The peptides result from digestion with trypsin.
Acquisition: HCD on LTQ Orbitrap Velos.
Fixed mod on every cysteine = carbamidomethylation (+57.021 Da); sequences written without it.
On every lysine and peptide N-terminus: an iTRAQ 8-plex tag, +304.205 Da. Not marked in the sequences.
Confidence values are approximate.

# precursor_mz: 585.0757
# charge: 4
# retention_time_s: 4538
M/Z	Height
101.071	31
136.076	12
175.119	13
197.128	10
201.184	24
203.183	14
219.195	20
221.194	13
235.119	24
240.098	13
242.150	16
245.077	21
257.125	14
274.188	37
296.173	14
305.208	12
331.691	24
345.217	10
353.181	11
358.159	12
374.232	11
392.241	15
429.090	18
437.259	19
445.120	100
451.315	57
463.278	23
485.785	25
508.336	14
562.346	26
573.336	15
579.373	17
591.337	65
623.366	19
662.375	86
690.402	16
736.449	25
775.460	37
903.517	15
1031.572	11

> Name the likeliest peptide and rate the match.
SAQALQQLEDELQQK
Match probability: 99%

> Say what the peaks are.
m/z 101.071: Q immonium
m/z 242.150: internal LQ
m/z 245.077: internal ED
m/z 257.125: internal QQ
m/z 305.208: tag ion
m/z 358.159: internal LED
m/z 392.241: b_1
m/z 451.315: y_1
m/z 463.278: b_2
m/z 562.346: y_2-NH3
m/z 579.373: y_2
m/z 591.337: b_3
m/z 662.375: b_4
m/z 690.402: y_3-NH3
m/z 775.460: b_5
m/z 903.517: b_6
m/z 1031.572: b_7

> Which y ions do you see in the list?
y1 and y2.

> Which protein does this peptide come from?
Golgin B1 (Golgb1, G3V6A8, Rattus norvegicus), residues 415 to 429.

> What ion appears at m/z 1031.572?
That's b_7 at m/z 1031.572, in other words the first 7 residues (SAQALQQ), charge 1+.

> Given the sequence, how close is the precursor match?
Calc. m/z 585.0772, error -2.6 ppm.